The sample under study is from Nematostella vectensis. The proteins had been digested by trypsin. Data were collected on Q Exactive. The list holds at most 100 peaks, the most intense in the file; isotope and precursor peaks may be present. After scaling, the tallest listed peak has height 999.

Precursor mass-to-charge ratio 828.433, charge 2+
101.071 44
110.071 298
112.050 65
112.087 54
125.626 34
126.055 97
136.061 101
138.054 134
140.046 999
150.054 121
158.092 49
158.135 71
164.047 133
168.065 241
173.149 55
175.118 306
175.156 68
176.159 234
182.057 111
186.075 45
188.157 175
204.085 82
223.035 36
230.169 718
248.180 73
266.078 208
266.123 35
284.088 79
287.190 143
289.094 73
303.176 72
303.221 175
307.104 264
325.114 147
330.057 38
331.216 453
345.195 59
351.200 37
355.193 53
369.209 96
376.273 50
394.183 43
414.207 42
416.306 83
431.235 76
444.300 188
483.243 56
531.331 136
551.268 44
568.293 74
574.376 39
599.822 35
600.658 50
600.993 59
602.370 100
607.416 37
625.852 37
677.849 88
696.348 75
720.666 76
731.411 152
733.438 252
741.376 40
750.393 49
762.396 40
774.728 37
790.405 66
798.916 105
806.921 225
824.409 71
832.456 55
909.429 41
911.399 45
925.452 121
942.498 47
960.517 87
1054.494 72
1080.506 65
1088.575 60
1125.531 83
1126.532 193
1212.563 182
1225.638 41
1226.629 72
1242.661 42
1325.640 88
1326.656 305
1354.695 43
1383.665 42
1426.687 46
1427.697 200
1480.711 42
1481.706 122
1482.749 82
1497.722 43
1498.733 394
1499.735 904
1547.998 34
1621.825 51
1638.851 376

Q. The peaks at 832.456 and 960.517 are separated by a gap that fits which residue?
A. Between the peaks lies a gap of 128.061, matching glutamine (Q), for which the residue mass is 128.059.

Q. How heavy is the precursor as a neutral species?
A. Mass (neutral) 1654.851 Da, computed as (m/z − 1.00728) × 2.

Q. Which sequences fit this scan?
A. [TMT6plex]-TLSAETQQHQQR
ID confidence: 99%
Competing matches: none close

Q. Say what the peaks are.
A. 175.118: y(1) +R, 303.176: y(2) +Q, 431.235: y(3) +Q, 568.293: y(4) +H, 696.348: y(5) +Q, 824.409: y(6) +Q, 925.452: y(7) +T, 1054.494: y(8) +E, 1125.531: y(9) +A, 1212.563: y(10) +S, 1325.640: y(11) +L, 331.216: b(1) +[TMT6plex]-T, 444.300: b(2) +L, 531.331: b(3) +S, 602.370: b(4) +A, 731.411: b(5) +E, 832.456: b(6) +T, 960.517: b(7) +Q, 1088.575: b(8) +Q, 1225.638: b(9) +H, 741.376: b(11) 2+ +QQ, 158.092: y(1)-NH3, 414.207: y(3)-NH3, 551.268: y(4)-NH3, 942.498: b(7)-H2O, 303.221: a(1), 416.306: a(2), 574.376: a(4), 394.183: int QQH, 101.071: imm Q, 110.071: imm H, 112.087: imm R-NH3, 230.169: tag ion